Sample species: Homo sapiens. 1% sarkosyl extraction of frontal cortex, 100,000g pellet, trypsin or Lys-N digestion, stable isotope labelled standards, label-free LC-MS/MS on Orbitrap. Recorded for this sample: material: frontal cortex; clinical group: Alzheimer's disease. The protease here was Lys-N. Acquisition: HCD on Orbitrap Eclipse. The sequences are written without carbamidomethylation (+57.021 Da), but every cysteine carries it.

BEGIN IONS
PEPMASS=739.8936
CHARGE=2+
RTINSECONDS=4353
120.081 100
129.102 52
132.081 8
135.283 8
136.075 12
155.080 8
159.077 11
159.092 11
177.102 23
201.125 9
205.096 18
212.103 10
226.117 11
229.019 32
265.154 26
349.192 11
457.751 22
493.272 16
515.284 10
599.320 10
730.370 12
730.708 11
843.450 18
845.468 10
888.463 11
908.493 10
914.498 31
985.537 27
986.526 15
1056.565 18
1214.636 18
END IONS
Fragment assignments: 120.08 = immonium F, 159.08 = int TG, 177.10 = int GF-CO, 201.13 = int TV, 205.10 = int GF, 265.15 = y2, 457.75 = b10++, 493.27 = b11++, 515.28 = b5, 599.32 = b14-NH3++, 730.37 = b8, 843.45 = b9, 914.50 = b10, 985.54 = b11, 1056.57 = b12, 1214.64 = b14
Top hit: KTVEGAGSIAAATGFV
Chance of being right: 0.90
Modifications: none | Formula: C65H107N17O22 | Error: -3.4 ppm | Intensity explained: 63% | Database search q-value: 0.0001 | Organism: Homo sapiens | Measured neutral mass: 1477.773 Da